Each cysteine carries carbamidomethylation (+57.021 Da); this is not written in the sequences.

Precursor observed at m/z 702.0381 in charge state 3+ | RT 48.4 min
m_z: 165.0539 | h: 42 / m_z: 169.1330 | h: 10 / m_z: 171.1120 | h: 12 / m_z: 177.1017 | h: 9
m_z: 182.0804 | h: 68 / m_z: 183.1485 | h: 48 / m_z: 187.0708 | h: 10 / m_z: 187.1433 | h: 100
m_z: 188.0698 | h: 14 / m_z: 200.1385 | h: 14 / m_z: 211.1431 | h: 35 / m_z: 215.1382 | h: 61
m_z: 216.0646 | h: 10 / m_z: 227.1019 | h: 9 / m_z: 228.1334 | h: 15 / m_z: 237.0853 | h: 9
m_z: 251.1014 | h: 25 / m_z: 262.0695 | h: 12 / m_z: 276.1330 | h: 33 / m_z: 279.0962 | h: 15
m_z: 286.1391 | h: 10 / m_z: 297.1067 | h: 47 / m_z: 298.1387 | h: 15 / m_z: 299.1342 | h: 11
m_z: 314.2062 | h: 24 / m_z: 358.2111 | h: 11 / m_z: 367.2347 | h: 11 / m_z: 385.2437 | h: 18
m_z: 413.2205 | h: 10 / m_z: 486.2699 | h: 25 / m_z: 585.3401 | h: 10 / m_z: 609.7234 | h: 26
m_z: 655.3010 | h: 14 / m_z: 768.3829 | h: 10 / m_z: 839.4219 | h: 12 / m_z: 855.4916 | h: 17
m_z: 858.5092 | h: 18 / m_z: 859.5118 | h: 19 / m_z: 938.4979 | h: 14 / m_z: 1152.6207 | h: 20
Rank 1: TIVAINKDPEAPIFQVADY [0.90]
Calculated monoisotopic mass: 2103.0888 Da
Bond coverage: 7 of 18
Precursor neutral mass: 2103.092 Da
Specificity: one end was not made by the enzyme
Stretches of unproven order: T1-I2, I5-D8, P9-A11, P12-A17
Labelled peaks:
ion	m/z
internal VA	171.1120
y1	182.0804
internal PI-CO	183.1485
internal AD	187.0708
a2	187.1433
internal IN-CO	200.1385
internal PI	211.1431
b2	215.1382
internal PE	227.1019
internal IN	228.1334
internal FQ	276.1330
y2-H2O	279.0962
internal VAD	286.1391
y2	297.1067
internal PEA	298.1387
b3	314.2062
internal PIF	358.2111
b4-H2O	367.2347
b4	385.2437
internal PIFQ	486.2699
internal PIFQV	585.3401
b8	855.4916
b11	1152.6207

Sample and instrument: Experimental condition: genotype: wild type. Digested with trypsin. Fragmentation was done with HCD.